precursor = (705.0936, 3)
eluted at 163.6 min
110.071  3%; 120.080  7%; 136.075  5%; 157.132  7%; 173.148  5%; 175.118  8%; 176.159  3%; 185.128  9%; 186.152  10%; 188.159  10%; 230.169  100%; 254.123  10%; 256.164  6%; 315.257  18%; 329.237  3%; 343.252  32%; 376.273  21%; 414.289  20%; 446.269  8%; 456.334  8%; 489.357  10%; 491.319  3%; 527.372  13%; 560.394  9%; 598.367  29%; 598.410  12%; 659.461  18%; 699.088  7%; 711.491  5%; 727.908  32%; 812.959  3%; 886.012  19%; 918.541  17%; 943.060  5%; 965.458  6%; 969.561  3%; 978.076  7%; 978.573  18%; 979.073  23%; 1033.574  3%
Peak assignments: 376.27 is y1, 489.36 is y2, 560.39 is y3, 659.46 is y4, 918.54 is y7, 1033.57 is y8, 886.01 is y15^2, 343.25 is b1, 414.29 is b2, 527.37 is b3, 598.41 is b4, 711.49 is b5, 491.32 is b7^2, 598.37 is b9^2, 727.91 is b12^2, 812.96 is b14^2, 315.26 is a1, 699.09 is p-18^3, 157.13 is internal AL-28, 185.13 is internal AL, 256.16 is internal ALA, 230.17 is tag ion
Candidate peptides: {"[+229.1629]-IALALNRVDGSDVALK[+229.1629]": 0.99}
Calculated mass: 2112.2672 Da
Precursor error: -3.9 ppm
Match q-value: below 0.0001
Taxon: Rattus norvegicus
Order not shown by the fragments: N6-R7, G10-D12

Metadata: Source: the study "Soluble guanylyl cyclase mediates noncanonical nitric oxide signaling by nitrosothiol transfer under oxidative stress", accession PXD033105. Species in the dataset: Mus musculus and Rattus norvegicus. Digestion: trypsin. Mass spectrometer: Q Exactive HF.